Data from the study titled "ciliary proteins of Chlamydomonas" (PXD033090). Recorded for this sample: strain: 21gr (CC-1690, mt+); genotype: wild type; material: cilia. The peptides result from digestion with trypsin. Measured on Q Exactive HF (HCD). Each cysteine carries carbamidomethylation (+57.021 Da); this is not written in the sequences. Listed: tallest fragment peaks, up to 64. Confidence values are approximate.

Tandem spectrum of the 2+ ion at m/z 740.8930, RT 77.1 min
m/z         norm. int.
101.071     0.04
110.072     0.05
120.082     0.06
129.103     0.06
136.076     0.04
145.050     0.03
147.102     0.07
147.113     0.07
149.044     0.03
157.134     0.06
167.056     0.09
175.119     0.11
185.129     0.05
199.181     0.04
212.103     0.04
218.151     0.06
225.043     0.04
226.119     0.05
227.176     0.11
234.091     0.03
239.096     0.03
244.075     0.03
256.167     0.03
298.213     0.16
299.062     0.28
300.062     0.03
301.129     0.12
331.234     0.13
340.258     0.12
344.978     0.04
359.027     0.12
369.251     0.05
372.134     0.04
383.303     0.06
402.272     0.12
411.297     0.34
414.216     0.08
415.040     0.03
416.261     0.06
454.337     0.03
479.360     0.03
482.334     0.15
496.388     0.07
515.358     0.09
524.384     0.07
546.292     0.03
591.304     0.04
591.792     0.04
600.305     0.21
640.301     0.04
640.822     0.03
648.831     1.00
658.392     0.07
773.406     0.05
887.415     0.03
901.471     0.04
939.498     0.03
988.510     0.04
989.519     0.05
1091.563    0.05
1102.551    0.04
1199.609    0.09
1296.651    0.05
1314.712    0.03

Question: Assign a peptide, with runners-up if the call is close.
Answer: AIPPNSQDLEAGIR (very strong)

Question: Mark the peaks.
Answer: [(175.12, "y(1)"), (416.26, "y(4)"), (658.39, "y(6)"), (773.41, "y(7)"), (901.47, "y(8)"), (988.51, "y(9)"), (1102.55, "y(10)"), (1199.61, "y(11)"), (600.31, "y(11)^2"), (1296.65, "y(12)"), (648.83, "y(12)^2"), (185.13, "b(2)"), (591.30, "y(11)-18^2"), (591.79, "y(11)-17^2"), (157.13, "a(2)"), (101.07, "imm. Q")]

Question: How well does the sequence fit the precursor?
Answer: The error is +2.2 ppm, given a calculated m/z of 740.8914.